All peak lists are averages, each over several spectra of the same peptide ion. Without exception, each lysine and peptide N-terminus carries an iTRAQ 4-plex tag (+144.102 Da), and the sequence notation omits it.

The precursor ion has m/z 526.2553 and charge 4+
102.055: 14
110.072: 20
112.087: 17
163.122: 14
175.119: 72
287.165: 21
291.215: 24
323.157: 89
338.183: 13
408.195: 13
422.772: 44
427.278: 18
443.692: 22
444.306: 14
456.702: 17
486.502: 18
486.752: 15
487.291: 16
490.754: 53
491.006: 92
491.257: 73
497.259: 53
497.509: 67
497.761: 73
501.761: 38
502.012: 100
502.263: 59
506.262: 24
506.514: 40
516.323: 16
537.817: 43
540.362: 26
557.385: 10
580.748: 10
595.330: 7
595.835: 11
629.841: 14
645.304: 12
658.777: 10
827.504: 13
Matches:
  DRGGDTS(ph)DTESSIIIRR - 0.80
  DRGGDT(ph)SDTESSIIIRR - 0.20
The site of the modification is ambiguous.
Organism: Mus musculus
Fragment ions, assuming the first:
immonium E 102.055
immonium R-17 112.087
y1 175.119
b5^2 323.157
b7-98^2 408.195
y7^2 422.772
y3-17 427.278
y3 444.306
y8^2 487.291
precursor-98^4 501.761
y9^2 537.817
y4-17 540.362
y4 557.385
b10-98^2 580.748
y10^2 595.330
y11-98^2 629.841
b5 645.304
y7-17 827.504

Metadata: Organism: Mus musculus. Method used for fragmentation: HCD.